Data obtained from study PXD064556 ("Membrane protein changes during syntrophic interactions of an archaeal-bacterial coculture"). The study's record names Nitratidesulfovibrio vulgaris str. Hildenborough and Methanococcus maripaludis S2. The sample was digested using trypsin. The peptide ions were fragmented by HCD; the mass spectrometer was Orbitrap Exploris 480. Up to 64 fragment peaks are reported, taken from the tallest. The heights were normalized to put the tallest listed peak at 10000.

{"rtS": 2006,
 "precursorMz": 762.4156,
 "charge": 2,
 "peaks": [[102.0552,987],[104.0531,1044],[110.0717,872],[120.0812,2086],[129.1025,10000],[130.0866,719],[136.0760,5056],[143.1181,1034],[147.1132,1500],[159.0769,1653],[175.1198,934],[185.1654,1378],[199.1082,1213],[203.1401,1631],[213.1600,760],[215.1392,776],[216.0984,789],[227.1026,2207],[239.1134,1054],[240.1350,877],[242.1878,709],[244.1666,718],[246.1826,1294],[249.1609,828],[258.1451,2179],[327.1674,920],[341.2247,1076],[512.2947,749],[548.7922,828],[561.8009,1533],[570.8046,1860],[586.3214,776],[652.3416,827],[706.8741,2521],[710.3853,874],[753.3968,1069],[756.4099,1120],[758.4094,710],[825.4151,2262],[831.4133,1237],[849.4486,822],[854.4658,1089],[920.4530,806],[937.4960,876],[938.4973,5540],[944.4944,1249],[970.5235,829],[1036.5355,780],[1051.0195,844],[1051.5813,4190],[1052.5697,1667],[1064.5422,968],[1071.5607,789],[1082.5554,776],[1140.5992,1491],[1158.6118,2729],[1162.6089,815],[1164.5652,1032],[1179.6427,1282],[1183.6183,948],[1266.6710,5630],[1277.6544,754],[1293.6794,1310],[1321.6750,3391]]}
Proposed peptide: TGVSQLLDRTSYLA [90%]
Formula: C66H110N18O23
Error: +11.5 ppm
Share of listed intensity explained: 47%
Backbone bonds with an ion: 10 of 13
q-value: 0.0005
Measured neutral mass: 1522.817 Da
Residues the ladder does not order: T1-G2, T10-S11, L13-A14
Ions assigned: 1266.6710 y11 | 938.4973 y8 | 136.0760 Imm-Y | 1051.5813 y9 | 1321.6750 b12 | 1158.6118 b11 | 825.4151 y7 | 258.1451 b3 | 570.8046 b11-H2O++ | 159.0769 b2 | 203.1401 y2 | 1140.5992 b11-H2O | 1293.6794 a12 | 1179.6427 y10 | 753.3968 prec-H2O++ | 327.1674 b4-H2O | 240.1350 b3-H2O | 710.3853 y6 | 970.5235 b9 | 652.3416 b12-H2O++ | 1162.6089 y10-NH3 | 216.0984 internal-SQ | 586.3214 b6